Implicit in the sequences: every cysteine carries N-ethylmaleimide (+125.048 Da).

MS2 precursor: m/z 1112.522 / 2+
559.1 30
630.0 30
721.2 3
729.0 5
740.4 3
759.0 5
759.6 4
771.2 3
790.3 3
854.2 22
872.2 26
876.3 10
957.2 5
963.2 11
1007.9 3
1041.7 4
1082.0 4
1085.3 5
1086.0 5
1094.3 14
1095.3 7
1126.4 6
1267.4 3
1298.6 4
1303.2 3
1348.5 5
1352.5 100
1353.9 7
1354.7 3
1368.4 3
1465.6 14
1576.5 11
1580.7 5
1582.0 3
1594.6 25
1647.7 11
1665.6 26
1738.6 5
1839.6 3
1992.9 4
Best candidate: AAELTGTDIPEYSFVAPDDGR
Certainty: confident, 99%
Modified residues: none
Formula: C97H146N24O36
Monoisotopic mass: 2223.0332 Da
Bond coverage: 13 of 20
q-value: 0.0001
Neutral mass: 2223.029 Da
Assigned peaks:
559.1 30 y5
630.0 30 y6
721.2 3 ?
729.0 5 y7
740.4 3 ?
759.0 5 b8
759.6 4 ?
771.2 3 ?
790.3 3 ?
854.2 22 b9-18
872.2 26 b9
876.3 10 y8
957.2 5 ?
963.2 11 y9
1007.9 3 ?
1041.7 4 y19^2+
1082.0 4 ?
1085.3 5 ?
1086.0 5 ?
1094.3 14 ?
1095.3 7 ?
1126.4 6 y10
1267.4 3 ?
1298.6 4 ?
1303.2 3 ?
1348.5 5 b13
1352.5 100 y12
1353.9 7 ?
1354.7 3 ?
1368.4 3 ?
1465.6 14 y13
1576.5 11 b15-18
1580.7 5 y14
1582.0 3 ?
1594.6 25 b15
1647.7 11 b16-18
1665.6 26 b16
1738.6 5 y16
1839.6 3 y17
1992.9 4 b19

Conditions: Proteins were digested with trypsin. Mass spectrometer Orbitrap Fusion Lumos, fragmentation CID. The fragment scans are low resolution (about ±0.5 m/z).